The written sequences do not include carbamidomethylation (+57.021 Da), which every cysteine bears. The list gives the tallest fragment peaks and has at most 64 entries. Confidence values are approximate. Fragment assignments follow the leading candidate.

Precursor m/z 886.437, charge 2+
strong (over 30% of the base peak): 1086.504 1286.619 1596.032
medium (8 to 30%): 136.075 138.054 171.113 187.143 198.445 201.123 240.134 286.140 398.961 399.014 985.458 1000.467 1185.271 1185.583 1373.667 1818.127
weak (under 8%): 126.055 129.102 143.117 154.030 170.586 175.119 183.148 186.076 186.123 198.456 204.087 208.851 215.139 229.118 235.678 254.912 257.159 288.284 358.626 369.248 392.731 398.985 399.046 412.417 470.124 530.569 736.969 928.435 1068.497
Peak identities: y1 = 175.119 | y8 = 928.435 | y9 = 985.458 | y10 = 1086.504 | y11 = 1185.583 | y12 = 1286.619 | b2 = 171.113 | b3 = 286.140 | y10-H2O = 1068.497 | a2 = 143.117 | int LS = 201.123 | int LD = 229.118 | Imm-Y = 136.075
Match: GLDLSTVTGTGMYGMIR
Reliability: 0.99
PTMs: none
Chemical formula: C75H126N20O25S2
Theoretical neutral mass: 1770.8644 Da
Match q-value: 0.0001
Neutral mass: 1770.859 Da
Order not shown by the fragments: G1-L2, L4-S5, T10-I16

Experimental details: The sample was taken from Schistosoma mansoni. Protease: trypsin. Data were collected on Q Exactive HF.